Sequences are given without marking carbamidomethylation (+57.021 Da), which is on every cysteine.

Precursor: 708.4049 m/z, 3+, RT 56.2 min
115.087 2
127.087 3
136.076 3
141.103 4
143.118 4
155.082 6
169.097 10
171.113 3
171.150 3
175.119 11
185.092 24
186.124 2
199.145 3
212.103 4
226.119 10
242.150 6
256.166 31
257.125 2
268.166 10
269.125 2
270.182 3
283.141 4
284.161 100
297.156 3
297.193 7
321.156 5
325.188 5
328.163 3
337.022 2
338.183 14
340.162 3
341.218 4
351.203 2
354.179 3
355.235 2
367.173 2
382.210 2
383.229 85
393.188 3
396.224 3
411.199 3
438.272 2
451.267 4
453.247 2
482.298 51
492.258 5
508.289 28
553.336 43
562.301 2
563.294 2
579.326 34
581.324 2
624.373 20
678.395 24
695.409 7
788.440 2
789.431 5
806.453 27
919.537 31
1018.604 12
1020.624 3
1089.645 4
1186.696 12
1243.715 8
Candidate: [+42.0106]-AAVVVAAAGGAGPAVLQVAGLYR
Confidence: 0.99
PTMs: acetylation on the N-terminus | Molecular formula: C96H159N27O27 | Share of listed intensity explained: 91% | Precursor neutral mass: 2122.193 Da | Order not fixed by the main ion series: A1-A2, G9-A11
Matched peaks: 127.087 -> internal GP-CO | 136.076 -> Y immonium | 141.103 -> internal PA-CO | 143.118 -> internal AV-CO | 155.082 -> internal GP | 169.097 -> internal PA | 171.113 -> internal AV | 171.150 -> internal VV-CO | 175.119 -> y1 | 185.092 -> b2 | 199.145 -> internal VV | 226.119 -> internal AGP | 242.150 -> internal LQ | 256.166 -> a3 | 257.125 -> internal AAGG | 268.166 -> internal PAV | 270.182 -> internal AVV | 283.141 -> internal GAGP | 284.161 -> b3 | 297.156 -> internal AGPA | 321.156 -> y2-NH3 | 325.188 -> internal GPAV | 338.183 -> y2 | 341.218 -> internal VLQ | 355.235 -> a4 | 383.229 -> b4 | 451.267 -> y3 | 482.298 -> b5 | 508.289 -> y4 | 553.336 -> b6 | 562.301 -> y5-NH3 | 579.326 -> y5 | 624.373 -> b7 | 678.395 -> y6 | 695.409 -> b8 | 789.431 -> y7-NH3 | 806.453 -> y7 | 919.537 -> y8 | 1018.604 -> y9 | 1089.645 -> y10 | 1186.696 -> y11 | 1243.715 -> y12

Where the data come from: The sample material stems from Homo sapiens. Digested with trypsin. Fragmentation type: HCD.